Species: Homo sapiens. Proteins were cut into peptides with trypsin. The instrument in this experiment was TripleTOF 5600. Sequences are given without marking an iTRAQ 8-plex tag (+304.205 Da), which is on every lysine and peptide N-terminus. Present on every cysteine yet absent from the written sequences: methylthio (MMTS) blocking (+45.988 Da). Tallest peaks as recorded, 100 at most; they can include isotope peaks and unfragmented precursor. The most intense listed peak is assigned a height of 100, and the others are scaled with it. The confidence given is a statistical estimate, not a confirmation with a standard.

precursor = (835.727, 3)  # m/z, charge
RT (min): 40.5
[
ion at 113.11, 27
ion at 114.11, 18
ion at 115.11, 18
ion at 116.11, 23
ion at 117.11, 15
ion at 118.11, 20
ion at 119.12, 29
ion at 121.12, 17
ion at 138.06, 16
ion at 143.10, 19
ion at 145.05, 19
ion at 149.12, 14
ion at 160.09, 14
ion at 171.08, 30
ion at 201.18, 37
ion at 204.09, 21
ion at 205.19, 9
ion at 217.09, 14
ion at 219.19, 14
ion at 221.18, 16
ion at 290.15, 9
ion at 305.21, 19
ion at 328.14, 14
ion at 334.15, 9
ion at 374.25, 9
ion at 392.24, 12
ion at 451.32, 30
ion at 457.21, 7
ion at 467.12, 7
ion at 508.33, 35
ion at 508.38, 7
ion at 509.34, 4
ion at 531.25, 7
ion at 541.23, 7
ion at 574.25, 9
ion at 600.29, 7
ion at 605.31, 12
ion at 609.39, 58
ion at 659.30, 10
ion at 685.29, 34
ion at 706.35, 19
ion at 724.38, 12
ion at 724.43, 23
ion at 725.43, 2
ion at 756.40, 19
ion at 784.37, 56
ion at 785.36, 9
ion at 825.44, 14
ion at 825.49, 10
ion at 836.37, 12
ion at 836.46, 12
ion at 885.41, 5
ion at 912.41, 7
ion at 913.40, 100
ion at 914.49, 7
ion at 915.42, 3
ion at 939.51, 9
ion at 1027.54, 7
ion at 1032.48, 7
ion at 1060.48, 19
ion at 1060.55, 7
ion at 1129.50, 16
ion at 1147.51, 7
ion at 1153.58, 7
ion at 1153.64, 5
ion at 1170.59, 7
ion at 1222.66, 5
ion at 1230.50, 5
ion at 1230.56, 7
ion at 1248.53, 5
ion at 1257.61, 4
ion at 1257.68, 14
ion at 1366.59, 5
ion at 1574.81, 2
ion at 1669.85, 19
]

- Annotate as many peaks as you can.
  [(113.11, "tag reporter"), (114.11, "tag reporter"), (115.11, "tag reporter"), (116.11, "tag reporter"), (117.11, "tag reporter"), (118.11, "tag reporter"), (119.12, "tag reporter"), (121.12, "tag reporter"), (305.21, "cleaved tag"), (392.24, "b1"), (451.32, "y1"), (508.33, "y2"), (600.29, "a3"), (609.39, "y3"), (685.29, "b4"), (724.43, "y4"), (725.43, "y4 isotope"), (784.37, "b5"), (885.41, "a6"), (913.40, "b6"), (939.51, "y6"), (1032.48, "a7"), (1060.48, "b7"), (1129.50, "b8-H2O"), (1147.51, "b8"), (1153.58, "y9-NH3"), (1170.59, "y9"), (1230.56, "b9-H2O"), (1248.53, "b9"), (1257.61, "y10")]

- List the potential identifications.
  SCSGVEFSTSGSSNTDTGK
Est. probability: 99%

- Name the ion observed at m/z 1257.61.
  Assignment for m/z 1257.61: y10, i.e. the last 10 residues (SGSSNTDTGK), charge 1+.

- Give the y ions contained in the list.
  y1, y2, y3, y4, y6, y9 and y10.

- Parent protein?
  Non-selective voltage-gated ion channel VDAC2 (VDAC2, P45880), residues 46 to 64.